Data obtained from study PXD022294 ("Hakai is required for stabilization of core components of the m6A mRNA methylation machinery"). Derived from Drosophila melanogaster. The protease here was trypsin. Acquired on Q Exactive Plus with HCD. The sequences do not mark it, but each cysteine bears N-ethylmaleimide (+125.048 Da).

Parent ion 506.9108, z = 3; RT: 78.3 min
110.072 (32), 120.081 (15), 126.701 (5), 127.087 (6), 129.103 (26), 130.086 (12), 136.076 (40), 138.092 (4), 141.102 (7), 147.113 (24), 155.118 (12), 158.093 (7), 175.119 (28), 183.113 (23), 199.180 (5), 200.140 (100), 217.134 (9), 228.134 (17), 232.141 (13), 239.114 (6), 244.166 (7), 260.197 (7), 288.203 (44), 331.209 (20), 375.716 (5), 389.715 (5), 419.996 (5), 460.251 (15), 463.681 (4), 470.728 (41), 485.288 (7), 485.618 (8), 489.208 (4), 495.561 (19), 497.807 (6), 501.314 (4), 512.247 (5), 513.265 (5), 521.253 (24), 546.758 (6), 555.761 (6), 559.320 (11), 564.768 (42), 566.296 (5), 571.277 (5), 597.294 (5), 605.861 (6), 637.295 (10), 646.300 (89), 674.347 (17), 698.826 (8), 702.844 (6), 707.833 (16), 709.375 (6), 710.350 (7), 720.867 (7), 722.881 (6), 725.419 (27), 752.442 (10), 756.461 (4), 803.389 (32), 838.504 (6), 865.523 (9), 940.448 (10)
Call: NLYSTHEDVEVGR [very strong]
Chemical formula: C64H99N19O24 | Matched intensity: 58% | Observed mass: 1517.711 Da | Stretches of unproven order: none
Peak identities: y1 175.119, y2 232.141, y3 331.209, y4 460.251, y5 559.320, y6 674.347, y7 803.389, y8 940.448, y8(2+) 470.728, y9(2+) 521.253, y10(2+) 564.768, y11(2+) 646.300, y12(2+) 702.844, b2 228.134, y1-NH3 158.093, y9-H2O(2+) 512.247, y10-H2O(2+) 555.761, y11-H2O(2+) 637.295, a2 200.140, int TH 239.114, int YSTH 489.208, H immonium 110.072, Y immonium 136.076